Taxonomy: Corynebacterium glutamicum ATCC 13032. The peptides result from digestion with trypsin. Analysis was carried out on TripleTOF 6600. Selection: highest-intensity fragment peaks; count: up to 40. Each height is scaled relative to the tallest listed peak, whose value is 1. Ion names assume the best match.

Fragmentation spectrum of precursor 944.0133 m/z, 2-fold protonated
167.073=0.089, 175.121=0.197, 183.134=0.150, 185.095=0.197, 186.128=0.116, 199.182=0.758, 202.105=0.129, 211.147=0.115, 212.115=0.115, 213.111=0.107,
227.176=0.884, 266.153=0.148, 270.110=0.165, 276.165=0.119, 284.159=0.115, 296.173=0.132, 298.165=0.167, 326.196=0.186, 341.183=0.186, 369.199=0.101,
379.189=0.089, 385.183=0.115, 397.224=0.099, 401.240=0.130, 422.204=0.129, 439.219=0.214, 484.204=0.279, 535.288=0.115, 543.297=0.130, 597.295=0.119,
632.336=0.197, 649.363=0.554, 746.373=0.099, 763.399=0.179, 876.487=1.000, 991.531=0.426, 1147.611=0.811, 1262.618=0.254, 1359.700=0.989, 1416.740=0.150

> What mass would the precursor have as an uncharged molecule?
1886.012 Da, the result of (m/z minus 1.00728) times 2.

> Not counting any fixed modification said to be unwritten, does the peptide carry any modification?
No, none.

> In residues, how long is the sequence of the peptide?
Length: 17 residues.

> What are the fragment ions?
175.121 is y1, 199.182 is a2, 227.176 is b2, 270.110 is internal PDG, 276.165 is y2, 422.204 is y3-NH3, 484.204 is internal PDGVD, 535.288 is y4-NH3, 632.336 is y5-NH3, 649.363 is y5, 746.373 is y6-NH3, 763.399 is y6, 876.487 is y7, 991.531 is y8, 1147.611 is y10, 1262.618 is y11, 1359.700 is y12

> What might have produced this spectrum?
#1 LIVTTPDGVDINPLYTR	99%

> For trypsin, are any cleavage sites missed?
Zero.

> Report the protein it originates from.
Methylmalonyl-CoA mutase, N-terminal domain/subunit (Cgl1530, Q8NQA8), residues 47 to 63.